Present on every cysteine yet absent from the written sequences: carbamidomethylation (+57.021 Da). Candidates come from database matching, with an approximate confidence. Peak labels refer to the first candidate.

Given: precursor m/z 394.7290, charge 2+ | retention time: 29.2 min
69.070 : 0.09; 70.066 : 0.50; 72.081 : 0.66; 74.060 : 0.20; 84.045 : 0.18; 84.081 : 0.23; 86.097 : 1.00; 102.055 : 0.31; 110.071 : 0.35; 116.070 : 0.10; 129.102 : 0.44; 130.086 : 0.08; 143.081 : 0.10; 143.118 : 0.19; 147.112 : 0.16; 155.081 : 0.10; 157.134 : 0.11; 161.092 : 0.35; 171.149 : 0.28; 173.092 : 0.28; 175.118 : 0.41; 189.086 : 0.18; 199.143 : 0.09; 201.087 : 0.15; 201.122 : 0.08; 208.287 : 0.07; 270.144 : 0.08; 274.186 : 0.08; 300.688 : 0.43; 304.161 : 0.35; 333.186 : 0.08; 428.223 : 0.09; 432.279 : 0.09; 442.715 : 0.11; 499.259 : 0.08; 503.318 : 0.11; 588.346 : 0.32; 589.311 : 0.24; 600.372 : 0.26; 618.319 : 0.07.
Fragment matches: y1 (147.11), y4 (432.28), y5 (503.32), y6 (600.37), y6(2+) (300.69), b2 (189.09), y1-18 (129.10), y1-17 (130.09), y2-17 (201.12), a1 (74.06), a2 (161.09), int(PAT) (270.14), immonium P (70.07), immonium K-17 (84.08), immonium L/I (86.10)
Best candidate: TSPATLAK
Estimated probability: 0.98
Cleavages seen: 4 of 7; Source protein: 3-hydroxyacyl-CoA dehydrogenase (RAM_40560, A0A9R0P5F4); Position in protein: 477-484; Organism: Amycolatopsis mediterranei; Order taken from the database: T1-S2, T5-A7

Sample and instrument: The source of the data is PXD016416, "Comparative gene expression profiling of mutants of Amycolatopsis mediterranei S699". The material is from Amycolatopsis mediterranei S699. The sample: material: cells. Proteins were cut into peptides with trypsin. Analysis was carried out on Q Exactive.